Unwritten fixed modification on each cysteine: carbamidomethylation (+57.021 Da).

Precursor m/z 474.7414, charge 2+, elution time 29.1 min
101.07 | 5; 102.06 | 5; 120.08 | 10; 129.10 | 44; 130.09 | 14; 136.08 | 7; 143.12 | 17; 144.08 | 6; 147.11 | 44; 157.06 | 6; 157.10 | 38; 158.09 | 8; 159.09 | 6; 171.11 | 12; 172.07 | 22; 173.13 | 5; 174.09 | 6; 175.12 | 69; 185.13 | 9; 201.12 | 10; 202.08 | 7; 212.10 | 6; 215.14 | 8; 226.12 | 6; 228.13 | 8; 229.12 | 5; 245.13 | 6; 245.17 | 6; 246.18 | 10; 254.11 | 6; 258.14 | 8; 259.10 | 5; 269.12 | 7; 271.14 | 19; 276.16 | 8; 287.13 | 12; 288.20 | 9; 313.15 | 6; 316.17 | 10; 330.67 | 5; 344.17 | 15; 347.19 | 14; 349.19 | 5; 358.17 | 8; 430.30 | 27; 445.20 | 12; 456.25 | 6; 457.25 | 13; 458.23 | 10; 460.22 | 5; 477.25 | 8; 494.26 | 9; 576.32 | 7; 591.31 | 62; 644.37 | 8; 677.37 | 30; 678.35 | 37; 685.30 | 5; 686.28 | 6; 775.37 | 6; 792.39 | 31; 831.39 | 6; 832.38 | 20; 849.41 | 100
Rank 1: VGNSPFAEK
ID confidence: 0.99
Could also be: nothing close
Mods: none; Theoretical neutral mass: 947.4712 Da; Explained intensity: 59%; Cleavages seen: 8 of 8; Species: Marchantia polymorpha; Observed mass: 947.468 Da
Marked peaks:
imm E: 102.06
imm F: 120.08
a2+: 129.10
y1-NH3+: 130.09
int. GN-CO: 144.08
y1+: 147.11
b2+: 157.10
int. GN: 172.07
int. NS-CO: 174.09
int. NS: 202.08
int. PF: 245.13
b3-NH3+: 254.11
y2-H2O+: 258.14
int. GNS: 259.10
b3+: 271.14
y2+: 276.16
int. PFA: 316.17
y6-H2O++: 330.67
y3+: 347.19
b4+: 358.17
int. PFAE: 445.20
y4+: 494.26
y5+: 591.31
y6+: 678.35
y7-NH3+: 775.37
y7+: 792.39
y8-NH3+: 832.38
y8+: 849.41

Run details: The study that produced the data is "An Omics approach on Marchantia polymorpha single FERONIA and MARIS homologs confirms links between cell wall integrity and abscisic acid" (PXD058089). The sample analysed here came from Marchantia polymorpha. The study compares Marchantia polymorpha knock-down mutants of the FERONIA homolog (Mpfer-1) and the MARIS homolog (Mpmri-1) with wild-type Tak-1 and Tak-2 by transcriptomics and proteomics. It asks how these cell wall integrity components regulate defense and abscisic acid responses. Sample details: run type: fraction series; material: thallus with rhizoids; pooled conditions: Tak-1, Tak-2, Mpfer-1, Mpmri-1; extract: strong cation exchange fractionation; fraction: SCX fraction 5. Proteolysis: trypsin. For these measurements the instrument was Q Exactive Plus and fragmentation was done by HCD.